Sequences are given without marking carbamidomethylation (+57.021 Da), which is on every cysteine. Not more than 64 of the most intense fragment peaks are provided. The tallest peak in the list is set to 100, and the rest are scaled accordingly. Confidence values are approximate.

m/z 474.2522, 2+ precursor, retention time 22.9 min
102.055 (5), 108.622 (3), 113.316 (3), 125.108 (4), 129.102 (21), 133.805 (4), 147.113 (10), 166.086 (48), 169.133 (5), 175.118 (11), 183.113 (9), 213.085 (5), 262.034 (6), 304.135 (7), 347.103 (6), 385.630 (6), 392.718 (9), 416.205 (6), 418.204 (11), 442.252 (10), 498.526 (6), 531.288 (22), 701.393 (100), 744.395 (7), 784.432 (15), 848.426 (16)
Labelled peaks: 102.055 -> immonium E | 175.118 -> y1 | 183.113 -> b2-CH4SO | 304.135 -> b3 | 416.205 -> y7-NH3++ | 418.204 -> y3 | 442.252 -> p-CH4SO++ | 531.288 -> y4 | 701.393 -> y6 | 784.432 -> y7-CH4SO | 848.426 -> y7
Best match: VM(ox)GLINER 99%
Chemical formula: C39H70N12O13S
Theoretical neutral mass: 946.4906 Da
Error: -0.8 ppm
Bond coverage: 6 of 7
Organism: Saccharomyces cerevisiae
Neutral mass: 946.490 Da

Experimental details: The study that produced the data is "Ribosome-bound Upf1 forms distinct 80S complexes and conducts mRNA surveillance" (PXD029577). The sample was obtained from Saccharomyces cerevisiae. The sample: method: Orbitrap Fusion Lumos, C-terminal FLAG tag dataset. The sample was digested using trypsin.